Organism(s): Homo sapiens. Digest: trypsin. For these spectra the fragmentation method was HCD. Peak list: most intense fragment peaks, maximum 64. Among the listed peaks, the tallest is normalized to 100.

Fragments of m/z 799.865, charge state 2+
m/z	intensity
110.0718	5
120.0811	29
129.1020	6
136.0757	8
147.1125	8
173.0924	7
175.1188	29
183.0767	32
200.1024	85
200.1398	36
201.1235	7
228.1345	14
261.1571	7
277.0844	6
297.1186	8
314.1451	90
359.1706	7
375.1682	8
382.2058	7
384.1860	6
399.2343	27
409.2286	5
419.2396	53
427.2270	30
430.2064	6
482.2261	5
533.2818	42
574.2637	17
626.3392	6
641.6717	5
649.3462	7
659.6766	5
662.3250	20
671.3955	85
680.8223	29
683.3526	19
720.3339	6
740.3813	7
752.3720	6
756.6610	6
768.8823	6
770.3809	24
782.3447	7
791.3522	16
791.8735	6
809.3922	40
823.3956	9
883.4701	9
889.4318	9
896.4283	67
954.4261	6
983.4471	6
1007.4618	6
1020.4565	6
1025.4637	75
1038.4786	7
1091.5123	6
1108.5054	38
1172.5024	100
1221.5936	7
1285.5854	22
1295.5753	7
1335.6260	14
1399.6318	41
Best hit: AQNIM[Oxidation]ESFENPFR (firm)
Mods: oxidation on M5 | Elemental formula: C69H103N19O23S | Protein: Exosome complex component 10 (EXOSC10, Q01780) | Position in protein: 681-693 | Species: Homo sapiens | Precursor neutral mass: 1597.715 Da | Order taken from the database: A1-Q2, P11-F12
Interpreted peaks: 120.08 imm. F, 175.12 y1+, 183.08 b2-NH3+, 200.10 b2+, 200.14 internal NI-CO, 228.13 internal NI, 277.08 internal M[Oxidation]E, 297.12 b3-NH3+, 314.15 b3+, 359.17 internal NPF, 375.17 internal NIM[Oxidation], 399.23 a4+, 419.24 y3+, 427.23 b4+, 533.28 y4+, 574.26 b5+, 662.33 y5+, 791.35 precursor-NH3++, 809.39 y6+, 896.43 y7+, 1007.46 y8-H2O+, 1025.46 y8+, 1108.51 y9-CH4SO+, 1172.50 y9+, 1221.59 y10-CH4SO+, 1285.59 y10+, 1335.63 y11-CH4SO+, 1399.63 y11+